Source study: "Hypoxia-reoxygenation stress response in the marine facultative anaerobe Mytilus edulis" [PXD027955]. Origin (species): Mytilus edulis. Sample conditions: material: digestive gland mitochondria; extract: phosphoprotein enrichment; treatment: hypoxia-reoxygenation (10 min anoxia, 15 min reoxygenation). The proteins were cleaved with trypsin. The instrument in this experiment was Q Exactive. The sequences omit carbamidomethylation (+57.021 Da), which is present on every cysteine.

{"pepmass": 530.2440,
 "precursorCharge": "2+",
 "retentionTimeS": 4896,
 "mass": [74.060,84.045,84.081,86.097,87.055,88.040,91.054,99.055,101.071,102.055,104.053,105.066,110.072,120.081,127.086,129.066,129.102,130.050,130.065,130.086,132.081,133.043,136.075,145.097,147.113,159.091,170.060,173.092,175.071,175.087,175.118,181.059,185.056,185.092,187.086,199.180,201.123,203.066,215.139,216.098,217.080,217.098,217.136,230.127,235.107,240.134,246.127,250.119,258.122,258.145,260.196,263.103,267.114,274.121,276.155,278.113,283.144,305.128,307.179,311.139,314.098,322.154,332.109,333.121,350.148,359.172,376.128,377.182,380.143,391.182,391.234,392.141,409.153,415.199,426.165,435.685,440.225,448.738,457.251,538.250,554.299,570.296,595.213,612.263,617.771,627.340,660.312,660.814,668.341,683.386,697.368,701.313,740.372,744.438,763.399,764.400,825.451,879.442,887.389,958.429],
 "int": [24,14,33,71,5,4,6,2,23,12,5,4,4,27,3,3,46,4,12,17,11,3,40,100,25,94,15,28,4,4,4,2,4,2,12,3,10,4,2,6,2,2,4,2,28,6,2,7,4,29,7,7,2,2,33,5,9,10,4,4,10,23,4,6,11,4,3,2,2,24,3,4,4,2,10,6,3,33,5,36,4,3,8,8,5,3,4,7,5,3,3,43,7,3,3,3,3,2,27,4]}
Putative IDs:
1. TAWYFDEK, 0.99
Chemical formula: C51H66N10O15
Monoisotopic mass: 1058.4709 Da
Share of listed intensity explained: 64%
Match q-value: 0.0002
Precursor neutral mass: 1058.473 Da
Fragment matches: 74.060 -> a1+, 84.045 -> imm(E-H2O), 84.081 -> imm(K-NH3), 88.040 -> imm(D), 102.055 -> imm(E), 120.081 -> imm(F), 129.102 -> y1-H2O+, 130.086 -> y1-NH3+, 136.075 -> imm(Y), 145.097 -> a2+, 147.113 -> y1+, 159.091 -> imm(W), 173.092 -> b2+, 230.127 -> AW-CO internal, 235.107 -> FD-CO internal, 258.122 -> AW internal, 258.145 -> y2-H2O+, 263.103 -> FD internal, 276.155 -> y2+, 283.144 -> YF-CO internal, 311.139 -> YF internal, 322.154 -> WY-CO internal, 350.148 -> WY internal, 359.172 -> b3+, 391.182 -> y3+, 426.165 -> YFD internal, 435.685 -> y6-NH3++, 538.250 -> y4+, 701.313 -> y5+, 887.389 -> y6+, 958.429 -> y7+